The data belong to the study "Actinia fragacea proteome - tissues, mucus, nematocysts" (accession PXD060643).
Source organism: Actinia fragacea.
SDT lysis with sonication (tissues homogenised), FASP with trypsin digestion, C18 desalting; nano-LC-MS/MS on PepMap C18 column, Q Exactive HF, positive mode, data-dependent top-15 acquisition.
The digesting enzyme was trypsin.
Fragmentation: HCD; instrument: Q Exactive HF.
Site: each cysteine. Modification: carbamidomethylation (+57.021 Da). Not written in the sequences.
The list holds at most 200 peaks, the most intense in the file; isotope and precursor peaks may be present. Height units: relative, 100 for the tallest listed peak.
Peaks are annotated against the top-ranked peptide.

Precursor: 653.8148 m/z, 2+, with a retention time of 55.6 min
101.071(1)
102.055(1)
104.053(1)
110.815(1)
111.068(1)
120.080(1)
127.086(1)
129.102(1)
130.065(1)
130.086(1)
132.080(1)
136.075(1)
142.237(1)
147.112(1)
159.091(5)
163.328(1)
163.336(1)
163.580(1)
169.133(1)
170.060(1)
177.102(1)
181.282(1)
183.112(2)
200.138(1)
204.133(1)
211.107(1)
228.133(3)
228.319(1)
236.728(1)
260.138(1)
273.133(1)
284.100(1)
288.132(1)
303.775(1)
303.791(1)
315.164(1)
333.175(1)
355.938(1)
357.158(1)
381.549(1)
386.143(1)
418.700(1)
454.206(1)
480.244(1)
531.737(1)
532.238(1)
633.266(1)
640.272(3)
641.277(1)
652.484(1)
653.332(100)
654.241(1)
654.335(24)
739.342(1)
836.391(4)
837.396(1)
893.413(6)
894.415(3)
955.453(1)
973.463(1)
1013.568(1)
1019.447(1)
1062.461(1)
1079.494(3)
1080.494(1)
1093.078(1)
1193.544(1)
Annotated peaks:
147.112 y1 +K
204.133 y2 +G
333.175 y3 +E
480.244 y4 +F
640.272 y5 +C
739.342 y6 +V
836.391 y7 +P
418.700 y7^2
893.413 y8 +G
1079.494 y9 +W
1193.544 y10 +N
228.133 b2 +LN
129.102 y1-H2O
130.086 y1-NH3
315.164 y3-H2O
1062.461 y9-NH3
531.737 y9-NH3^2
211.107 b2-NH3
454.206 b4-NH3
200.138 a2
357.158 int. PVC
633.266 int. PVCFE
102.055 imm. E
120.080 imm. F
159.091 imm. W
532.238 y9-NH3^2 13C
641.277 y5 13C
837.396 y7 13C
894.415 y8 13C
1080.494 y9 13C
Plausible peptides: {"LNWGPVCFEGK": "99%"}
Modified residues: only the fixed ones
Elemental formula: C60H87N15O16S
Monoisotopic mass: 1305.6176 Da
Mass error: -1.9 ppm
Bonds covered: 10 of 10
Source protein: Uncharacterized protein LOC116302086 (LOC116302086, A0A6P8IJR2)
Residues: 33-43
Precursor neutral mass: 1305.615 Da
Residues whose order the peaks leave open: none